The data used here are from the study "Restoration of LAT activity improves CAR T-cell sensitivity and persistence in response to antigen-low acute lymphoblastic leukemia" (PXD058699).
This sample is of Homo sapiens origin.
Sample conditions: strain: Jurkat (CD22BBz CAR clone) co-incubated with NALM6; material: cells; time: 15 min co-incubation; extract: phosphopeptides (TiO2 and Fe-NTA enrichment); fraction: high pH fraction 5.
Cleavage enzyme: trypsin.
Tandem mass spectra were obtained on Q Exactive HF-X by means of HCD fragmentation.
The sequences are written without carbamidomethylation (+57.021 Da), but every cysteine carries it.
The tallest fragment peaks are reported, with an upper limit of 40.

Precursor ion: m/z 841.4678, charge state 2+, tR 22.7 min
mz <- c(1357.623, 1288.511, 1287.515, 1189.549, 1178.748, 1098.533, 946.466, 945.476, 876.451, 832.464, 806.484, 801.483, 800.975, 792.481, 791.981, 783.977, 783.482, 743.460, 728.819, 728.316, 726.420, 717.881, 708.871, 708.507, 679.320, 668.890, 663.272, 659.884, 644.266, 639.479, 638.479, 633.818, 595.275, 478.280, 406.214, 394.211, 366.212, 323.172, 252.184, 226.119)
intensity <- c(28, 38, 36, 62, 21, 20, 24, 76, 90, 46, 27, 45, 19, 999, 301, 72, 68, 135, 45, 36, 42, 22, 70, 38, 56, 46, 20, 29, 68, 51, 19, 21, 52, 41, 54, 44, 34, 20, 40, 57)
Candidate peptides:
1. R(+6.02)AGDLLEDS(+79.97)PK(+4.03)R(+6.02)PK(+4.03) (confidence 0.75)
Peak annotations: b4 at 406.214, y5 at 639.479, b12-H3PO4(2+) at 668.890, y6-H3PO4 at 708.507, b12-H2O(2+) at 708.871, b12(2+) at 717.881, parent-H3PO4(2+) at 792.481, y6 at 806.484, parent-H2O(2+) at 832.464, b8 at 876.451, b9-H3PO4 at 945.476, y10-H3PO4 at 1178.748